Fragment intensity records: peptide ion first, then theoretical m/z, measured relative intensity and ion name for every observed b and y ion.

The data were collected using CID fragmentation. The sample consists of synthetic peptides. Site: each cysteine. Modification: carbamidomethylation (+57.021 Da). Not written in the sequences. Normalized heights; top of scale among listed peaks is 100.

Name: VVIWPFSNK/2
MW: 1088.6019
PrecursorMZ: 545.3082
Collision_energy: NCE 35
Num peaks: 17
199.144 28 b2
261.156 1 y2
296.658 1 y5++
312.228 19 b3
348.188 2 y3
389.698 1 y6++
446.240 68 y7++
495.774 4 y8++
498.307 26 b4
592.309 76 y5
595.360 1 b5
742.429 2 b6
778.388 75 y6
829.461 1 b7
891.472 100 y7
943.504 1 b8
990.541 2 y8

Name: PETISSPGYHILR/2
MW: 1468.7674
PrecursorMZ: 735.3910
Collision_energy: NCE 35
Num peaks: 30
227.103 5 b2
288.203 3 y2
328.150 13 b3
401.287 7 y3
428.245 1 y7++
441.234 9 b4
471.761 3 y8++
515.277 6 y9++
528.266 10 b5
538.346 19 y4
571.819 2 y10++
591.793 10 b11++
615.298 11 b6
622.343 30 y11++
648.335 2 b12++
686.865 10 y12++
701.409 8 y5
712.351 14 b7
758.431 8 y6
769.373 1 b8
855.484 100 y7
932.436 4 b9
942.516 53 y8
1029.548 83 y9
1069.495 7 b10
1142.632 13 y10
1182.579 6 b11
1243.679 22 y11
1295.663 15 b12
1372.722 1 y12

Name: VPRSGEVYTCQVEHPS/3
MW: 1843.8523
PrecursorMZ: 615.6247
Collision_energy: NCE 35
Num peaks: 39
177.118 1 b3++
197.128 2 b2
203.103 17 y2
235.106 7 y4++
249.145 2 b5++
313.666 7 b6++
340.162 24 y3
353.230 8 b3
363.201 4 b7++
428.685 19 y7++
440.262 19 b4
444.732 13 b8++
469.204 42 y4
479.208 38 y8++
495.256 24 b9++
497.283 9 b5
560.740 31 y9++
568.273 57 y5
575.271 15 b10++
626.326 14 b6
639.301 37 b11++
674.796 4 y11++
688.835 65 b12++
696.331 20 y6
703.306 9 y12++
725.394 31 b7
746.822 9 y13++
753.356 100 b13++
821.886 58 b14++
856.362 27 y7
870.412 9 b15++
873.399 9 y15++
888.457 23 b8
957.409 20 y8
989.505 9 b9
1120.473 3 y9
1149.536 2 b10
1277.594 1 b11
1492.637 1 y13

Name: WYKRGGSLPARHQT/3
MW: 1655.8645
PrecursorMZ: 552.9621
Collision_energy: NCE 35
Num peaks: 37
193.095 1 y3++
248.124 4 y2
271.146 1 y4++
317.677 1 b4++
346.187 12 b5++
350.150 5 b2
355.191 64 y6++
374.698 1 b6++
385.183 5 y3
411.733 6 y7++
418.214 2 b7++
455.249 1 y8++
474.756 38 b8++
478.245 4 b3
483.759 2 y9++
512.270 5 y10++
541.284 90 y4
558.801 1 b10++
590.321 9 y11++
612.321 11 y5
634.346 1 b4
636.852 14 b11++
654.368 57 y12++
691.367 8 b5
705.381 53 b12++
709.374 100 y6
735.900 31 y13++
748.389 12 b6
769.410 19 b13++
822.458 3 y7
835.421 1 b7
909.490 1 y8
948.505 30 b8
966.512 1 y9
1023.533 1 y10
1045.558 1 b9
1116.595 1 b10

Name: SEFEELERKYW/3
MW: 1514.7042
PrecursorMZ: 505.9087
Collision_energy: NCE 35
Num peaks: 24
205.097 1 y1
217.082 8 b2
248.631 1 y3++
326.682 1 y4++
364.150 1 b3
368.160 1 y2
391.203 1 y5++
447.745 1 y6++
496.255 3 y3
512.267 1 y7++
574.783 1 b9++
576.788 8 y8++
622.235 1 b5
650.322 100 y9++
656.314 2 b10++
714.843 3 y10++
735.320 1 b6
781.399 1 y5
864.362 1 b7
894.483 1 y6
1020.463 1 b8
1023.526 1 y7
1148.558 1 b9
1152.568 1 y8

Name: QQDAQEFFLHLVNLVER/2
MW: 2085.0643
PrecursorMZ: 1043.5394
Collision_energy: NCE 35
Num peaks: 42
304.162 2 y2
372.151 1 b3
403.230 7 y3
443.188 2 b4
490.288 1 y8++
516.314 11 y4
571.247 3 b5
620.364 1 y10++
622.788 1 b10++
630.357 49 y5
679.330 1 b11++
693.898 2 y11++
700.290 2 b6
728.865 1 b12++
729.425 44 y6
758.420 5 y12++
785.886 1 b13++
842.428 58 b14++
842.509 58 y7
847.358 3 b7
857.967 91 y14++
891.962 2 b15++
915.481 13 y15++
956.484 1 b16++
979.510 100 y16++
979.568 100 y8
994.427 8 b8
1092.652 43 y9
1107.510 10 b9
1239.721 32 y10
1244.569 10 b10
1357.654 8 b11
1386.789 33 y11
1456.722 15 b12
1515.832 18 y12
1570.765 2 b13
1643.890 4 y13
1683.849 3 b14
1714.927 7 y14
1782.917 2 b15
1829.954 4 y15
1911.960 9 b16

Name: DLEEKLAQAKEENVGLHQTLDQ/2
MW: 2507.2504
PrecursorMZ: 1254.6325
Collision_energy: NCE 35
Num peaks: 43
375.187 1 y3
476.235 1 y4
487.203 1 b4
604.294 2 y5
615.298 1 b5
628.330 1 b11++
691.831 1 y12++
728.383 5 b6
741.353 9 y6
791.397 1 y14++
799.407 5 b14++
799.420 5 b7
854.437 1 y7
855.426 1 y15++
884.460 1 b16++
911.458 11 y8
927.478 3 b8
947.487 1 y17++
952.989 4 b17++
998.515 6 b9
1010.527 4 y9
1011.534 8 y18++
1017.019 14 b18++
1067.542 12 b19++
1076.056 9 y19++
1124.569 29 y10
1126.610 6 b10
1140.577 2 y20++
1181.598 100 b21++
1197.119 18 y21++
1255.653 1 b11
1382.655 8 y12
1384.695 7 b12
1498.738 4 b13
1510.750 6 y13
1581.787 9 y14
1597.807 12 b14
1654.828 1 b15
1709.845 3 y15
1767.912 6 b16
1780.882 6 y16
1893.966 2 y17
1904.971 5 b17

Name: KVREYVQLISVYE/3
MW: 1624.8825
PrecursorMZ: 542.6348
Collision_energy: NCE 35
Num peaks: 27
228.171 1 b2
257.161 1 b4++
311.124 23 y2
384.272 1 b3
388.227 1 b6++
410.192 1 y3
452.256 1 b7++
497.224 2 y4
508.798 1 b8++
513.314 1 b4
565.340 5 b9++
608.856 3 b10++
610.308 1 y5
658.390 66 b11++
676.378 1 b5
699.867 1 y11++
723.392 1 y6
739.922 100 b12++
749.401 1 y12++
775.446 1 b6
851.451 1 y7
903.505 1 b7
950.519 1 y8
1016.589 1 b8
1113.583 1 y9
1129.673 1 b9
1315.773 1 b11